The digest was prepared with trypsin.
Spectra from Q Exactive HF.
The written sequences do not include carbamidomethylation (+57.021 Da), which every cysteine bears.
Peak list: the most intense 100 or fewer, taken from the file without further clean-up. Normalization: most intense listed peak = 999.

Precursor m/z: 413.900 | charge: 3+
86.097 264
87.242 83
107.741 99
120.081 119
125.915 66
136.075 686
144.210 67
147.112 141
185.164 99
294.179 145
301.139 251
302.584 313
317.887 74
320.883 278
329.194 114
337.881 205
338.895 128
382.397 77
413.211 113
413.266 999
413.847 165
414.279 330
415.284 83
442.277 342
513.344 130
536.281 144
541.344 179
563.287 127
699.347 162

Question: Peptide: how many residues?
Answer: Residues: 11.

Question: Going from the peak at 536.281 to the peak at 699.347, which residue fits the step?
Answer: The match is tyrosine (Y): gap 163.066, residue mass 163.063.

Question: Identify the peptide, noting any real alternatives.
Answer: RATIVYGNAFK - almost certain

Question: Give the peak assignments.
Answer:
86.097 imm(L/I)
120.081 imm(F)
136.075 imm(Y)
147.112 y1
294.179 y2
329.194 b3
414.279 a4
415.284 a4 iso1
442.277 b4
536.281 y5
541.344 b5
699.347 y6

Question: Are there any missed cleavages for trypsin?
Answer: 1: after R1.

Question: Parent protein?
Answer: Nephrocystin 3-like N-terminal domain-containing protein (ASPBRDRAFT_162737, A0A1L9U5M6), residues 1173 to 1183.